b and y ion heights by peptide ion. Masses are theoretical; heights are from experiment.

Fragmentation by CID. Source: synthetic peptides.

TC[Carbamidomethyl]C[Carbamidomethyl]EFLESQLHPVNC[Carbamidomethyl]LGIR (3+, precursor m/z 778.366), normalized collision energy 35
1036.506 <1000> <y17++>
891.970 <270> <y15++>
956.491 <250> <y16++>
818.435 <220> <y14++>
761.893 <180> <y13++>
697.372 <160> <y12++>
928.503 <110> <y8>
262.086 <50> <b2>
1027.386 <50> <b8>
533.285 <40> <y9++>
698.227 <40> <b5>
703.297 <40> <b11++>
551.159 <30> <b4>
751.824 <30> <b12++>
940.354 <30> <b7>
1065.562 <30> <y9>
589.827 <20> <y10++>
653.856 <20> <y11++>
732.382 <20> <y6>
811.311 <20> <b6>
831.451 <20> <y7>
422.116 <10> <b3>
1116.522 <10> <y18++>

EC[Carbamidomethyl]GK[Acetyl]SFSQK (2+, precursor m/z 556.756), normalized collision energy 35
596.304 <1000> <y5>
362.203 <290> <y3>
509.272 <210> <y4>
823.431 <180> <y7>
412.219 <90> <y7++>
275.171 <50> <y2>
492.234 <50> <y8++>
290.081 <40> <b2>
766.409 <40> <y6>
517.208 <30> <b4>
966.399 <30> <b8>
983.461 <30> <y8>
298.656 <20> <y5++>
347.102 <20> <b3>
383.708 <10> <y6++>
604.240 <10> <b5>
751.308 <10> <b6>

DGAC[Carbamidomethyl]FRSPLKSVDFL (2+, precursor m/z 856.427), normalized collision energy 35
798.914 <1000> <y14++>
717.346 <710> <b13++>
790.880 <560> <b14++>
1004.462 <440> <b9>
1132.557 <350> <b10>
707.293 <300> <b6>
659.832 <220> <b12++>
708.393 <220> <y6>
1005.562 <190> <y9>
610.298 <160> <b11++>
794.325 <160> <b7>
734.884 <110> <y12++>
566.782 <90> <b10++>
918.529 <80> <y8>
821.477 <70> <y7>
770.403 <60> <y13++>
1161.663 <60> <y10>
580.298 <40> <y5>
1219.589 <40> <b11>
1308.731 <40> <y11>
279.170 <30> <y2>
404.123 <30> <b4>
1318.657 <30> <b12>
397.666 <20> <b7++>
411.242 <20> <y7++>
551.192 <20> <b5>
581.335 <20> <y10++>
654.869 <20> <y11++>
1433.684 <20> <b13>
1468.762 <10> <y12>

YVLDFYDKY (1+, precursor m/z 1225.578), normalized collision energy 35
916.409 <1000> <b7>
735.335 <860> <y5>
1044.504 <690> <b8>
963.446 <580> <y7>
638.318 <530> <b5>
801.382 <440> <b6>
850.362 <420> <y6>
588.266 <350> <y4>
491.250 <260> <b4>
1062.514 <240> <y8>
425.203 <90> <y3>
376.223 <70> <b3>

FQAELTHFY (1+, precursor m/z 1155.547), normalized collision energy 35
974.473 <1000> <b8>
827.405 <400> <b7>
809.383 <310> <y6>
466.208 <180> <y3>
567.256 <110> <y4>
880.420 <100> <y7>
680.340 <80> <y5>
690.346 <30> <b6>
589.298 <10> <b5>

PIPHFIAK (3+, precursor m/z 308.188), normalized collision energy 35
356.711 <1000> <y6++>
223.132 <170> <b4++>
211.144 <160> <b2>
478.302 <130> <y4>
239.655 <120> <y4++>
413.253 <90> <y7++>
331.234 <80> <y3>
445.256 <80> <b4>
296.666 <60> <b5++>
388.726 <50> <b7++>
147.113 <40> <y1>
218.150 <40> <y2>
353.208 <30> <b6++>
109.579 <20> <y2++>

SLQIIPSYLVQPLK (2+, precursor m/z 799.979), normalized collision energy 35
1044.609 <1000> <y9>
555.350 <270> <b5>
442.266 <170> <b4>
1157.693 <120> <y10>
1242.709 <100> <b11>
357.250 <80> <y3>
699.921 <70> <y12++>
329.182 <60> <b3>
1114.651 <50> <b10>
1270.777 <40> <y11>
485.308 <30> <y4>
697.461 <30> <y6>
584.377 <20> <y5>
1015.582 <20> <b9>
522.808 <10> <y9++>
902.498 <10> <b8>
947.556 <10> <y8>

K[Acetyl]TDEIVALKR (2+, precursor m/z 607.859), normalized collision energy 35
586.404 <1000> <y5>
943.557 <800> <y8>
487.335 <770> <y4>
828.530 <460> <y7>
699.488 <450> <y6>
416.298 <320> <y3>
303.214 <310> <y2>
516.230 <270> <b4>
272.160 <250> <b2>
387.187 <200> <b3>
472.282 <190> <y8++>
1044.605 <180> <y9>
799.420 <160> <b7>
912.504 <160> <b8>
629.314 <150> <b5>
728.383 <110> <b6>
522.806 <100> <y9++>
1040.599 <100> <b9>
175.119 <80> <y1>
520.803 <80> <b9++>
414.769 <40> <y7++>
293.705 <30> <y5++>
400.213 <30> <b7++>
456.755 <20> <b8++>
315.161 <10> <b5++>
350.247 <10> <y6++>

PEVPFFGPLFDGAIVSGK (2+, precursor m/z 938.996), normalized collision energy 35
776.414 <1000> <y15++>
1551.821 <610> <y15>
1160.631 <590> <y12>
825.948 <490> <y16++>
717.361 <240> <b6>
1103.609 <240> <y11>
1307.699 <190> <y13>
326.171 <130> <b3>
631.377 <130> <y7>
746.404 <110> <y8>
774.382 <90> <b7>
893.473 <90> <y9>
570.292 <60> <b5>
1487.757 <60> <b14>
1586.825 <60> <b15>
390.235 <50> <y4>
1131.587 <50> <b10>
1246.614 <50> <b11>
654.353 <30> <y13++>
984.519 <30> <b9>
1374.673 <30> <b13>
1454.768 <30> <y14>
291.166 <20> <y3>
423.224 <20> <b4>
503.319 <20> <y5>
574.356 <20> <y6>
727.888 <20> <y14++>
1650.889 <20> <y16>

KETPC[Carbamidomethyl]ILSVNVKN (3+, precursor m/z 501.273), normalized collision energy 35
685.379 <1000> <b12++>
660.367 <380> <y6>
421.726 <350> <b7++>
729.360 <230> <b6>
474.267 <180> <y4>
621.332 <170> <b11++>
387.229 <150> <y7++>
573.336 <150> <y5>
365.184 <130> <b6++>
465.242 <110> <b8++>
773.452 <110> <y7>
572.313 <100> <y10++>
616.276 <90> <b5>
456.245 <70> <b4>
261.156 <60> <y2>
330.687 <60> <y6++>
359.193 <60> <b3>
360.224 <50> <y3>
514.776 <50> <b9++>
842.444 <50> <b7>
443.771 <40> <y8++>
1241.656 <40> <b11>
308.642 <30> <b5++>
622.837 <30> <y11++>
687.358 <30> <y12++>
287.171 <20> <y5++>

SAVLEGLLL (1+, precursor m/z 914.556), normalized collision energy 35
783.461 <1000> <b8>
670.377 <520> <b7>
657.418 <70> <y6>
544.334 <40> <y5>
557.293 <40> <b6>
415.292 <30> <y4>
500.271 <30> <b5>
756.487 <30> <y7>
371.229 <10> <b4>

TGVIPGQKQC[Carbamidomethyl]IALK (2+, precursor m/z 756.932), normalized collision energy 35
571.821 <1000> <y10++>
1142.635 <830> <y10>
628.363 <230> <y11++>
258.145 <120> <b3>
732.407 <50> <y6>
860.502 <50> <y7>
1045.582 <50> <y9>
371.229 <40> <b4>
331.234 <30> <y3>
604.349 <30> <y5>
1182.630 <30> <b11>
1253.667 <30> <b12>
260.197 <20> <y2>
523.295 <20> <y9++>
677.897 <20> <y12++>
706.408 <20> <y13++>
1255.719 <20> <y11>
1366.751 <20> <b13>
653.362 <10> <b7>
909.515 <10> <b9>
988.561 <10> <y8>

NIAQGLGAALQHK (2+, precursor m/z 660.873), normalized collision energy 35
724.410 <1000> <y7>
894.516 <962> <y9>
547.309 <912> <y11++>
725.394 <519> <b8>
1093.611 <506> <y11>
597.336 <405> <b6>
596.352 <354> <y5>
1022.574 <291> <y10>
228.134 <228> <b2>
525.314 <228> <y4>
299.171 <215> <b3>
1174.633 <203> <b12>
837.494 <177> <y8>
667.389 <165> <y6>
603.851 <152> <y12++>
796.431 <152> <b9>
909.515 <139> <b10>
284.172 <127> <y2>
412.230 <127> <y3>
484.251 <114> <b5>
1037.574 <114> <b11>
511.791 <76> <y10++>
654.357 <76> <b7>
427.230 <63> <b4>
587.820 <63> <b12++>
447.761 <51> <y9++>
419.251 <25> <y8++>